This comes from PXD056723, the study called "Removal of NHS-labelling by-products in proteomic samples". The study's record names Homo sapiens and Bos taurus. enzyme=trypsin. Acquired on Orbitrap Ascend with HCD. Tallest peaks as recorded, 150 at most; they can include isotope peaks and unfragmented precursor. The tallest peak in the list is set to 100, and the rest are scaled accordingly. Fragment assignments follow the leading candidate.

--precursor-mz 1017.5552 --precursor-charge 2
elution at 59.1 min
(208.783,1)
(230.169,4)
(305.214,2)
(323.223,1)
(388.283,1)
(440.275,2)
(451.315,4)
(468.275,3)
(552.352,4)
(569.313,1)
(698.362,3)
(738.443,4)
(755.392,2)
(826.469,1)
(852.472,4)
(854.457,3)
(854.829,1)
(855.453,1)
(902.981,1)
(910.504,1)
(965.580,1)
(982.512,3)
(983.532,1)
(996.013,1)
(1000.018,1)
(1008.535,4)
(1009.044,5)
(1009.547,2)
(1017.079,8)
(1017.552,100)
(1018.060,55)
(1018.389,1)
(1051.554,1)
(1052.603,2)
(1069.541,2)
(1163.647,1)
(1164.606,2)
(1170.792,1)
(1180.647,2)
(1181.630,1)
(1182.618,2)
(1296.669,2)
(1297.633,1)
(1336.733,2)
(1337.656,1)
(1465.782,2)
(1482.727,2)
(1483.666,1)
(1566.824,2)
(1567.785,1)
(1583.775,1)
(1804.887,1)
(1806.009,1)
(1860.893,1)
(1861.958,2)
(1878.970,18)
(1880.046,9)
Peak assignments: 451.315 is y1 | 738.443 is y3 | 852.472 is y4 | 965.580 is y5 | 1052.603 is y6 | 1180.647 is y7 | 1336.733 is y9 | 1465.782 is y10 | 1566.824 is y11 | 468.275 is b1 | 569.313 is b2 | 698.362 is b3 | 755.392 is b4 | 854.457 is b5 | 982.512 is b6 | 1069.541 is b7 | 1182.618 is b8 | 1296.669 is b9 | 1482.727 is b10 | 1583.775 is b11 | 1163.647 is y7-17 | 1051.554 is b7-18 | 1164.606 is b8-18 | 440.275 is a1 | 1008.535 is prec-18^2 | 1017.552 is prec^2 | 305.214 is whole tag | 855.453 is b5 M+1 | 1009.044 is prec-18^2 M+1 | 1009.547 is prec-18^2 M+2 | 1018.060 is prec^2 M+1
Suggested sequence: (tmtpro)-YTEGVQSLNWTK(tmtpro)
Confidence: 0.99
Molecular formula: C80[13C]14H146N18[15N]4O27; Backbone bonds with an ion: 11 of 11; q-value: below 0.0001; Measured neutral mass: 2033.096 Da